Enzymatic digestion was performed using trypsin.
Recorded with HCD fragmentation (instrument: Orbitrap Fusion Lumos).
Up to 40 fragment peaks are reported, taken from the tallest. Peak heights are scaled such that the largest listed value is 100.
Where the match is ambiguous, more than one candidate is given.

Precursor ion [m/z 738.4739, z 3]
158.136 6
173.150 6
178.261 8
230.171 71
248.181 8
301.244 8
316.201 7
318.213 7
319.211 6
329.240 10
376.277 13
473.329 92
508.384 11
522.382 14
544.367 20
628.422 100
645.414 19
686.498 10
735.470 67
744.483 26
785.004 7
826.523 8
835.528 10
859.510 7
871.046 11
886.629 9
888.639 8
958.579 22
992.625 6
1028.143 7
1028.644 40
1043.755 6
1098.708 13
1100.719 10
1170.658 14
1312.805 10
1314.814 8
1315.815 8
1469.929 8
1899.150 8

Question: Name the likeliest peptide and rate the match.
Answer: (+229.16)-VK(+229.16)K(+229.16)PDVDVTAPK(+229.16) (very high)

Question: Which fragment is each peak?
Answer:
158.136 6 ?
173.150 6 ?
178.261 8 ?
230.171 71 cleaved tag
248.181 8 ?
301.244 8 a1
316.201 7 ?
318.213 7 ?
319.211 6 ?
329.240 10 b1
376.277 13 y1
473.329 92 y2
508.384 11 ?
522.382 14 b3++
544.367 20 y3
628.422 100 b5++
645.414 19 y4
686.498 10 b2
735.470 67 b7++
744.483 26 y5
785.004 7 b8++
826.523 8 b9-H2O++
835.528 10 b9++
859.510 7 y6
871.046 11 b10++
886.629 9 ?
888.639 8 ?
958.579 22 y7
992.625 6 ?
1028.143 7 ?
1028.644 40 ?
1043.755 6 b3
1098.708 13 ?
1100.719 10 ?
1170.658 14 y9
1312.805 10 ?
1314.814 8 ?
1315.815 8 ?
1469.929 8 b7
1899.150 8 ?

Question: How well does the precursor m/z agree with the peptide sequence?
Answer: +1.5 ppm, based on a calculated m/z of 738.4728.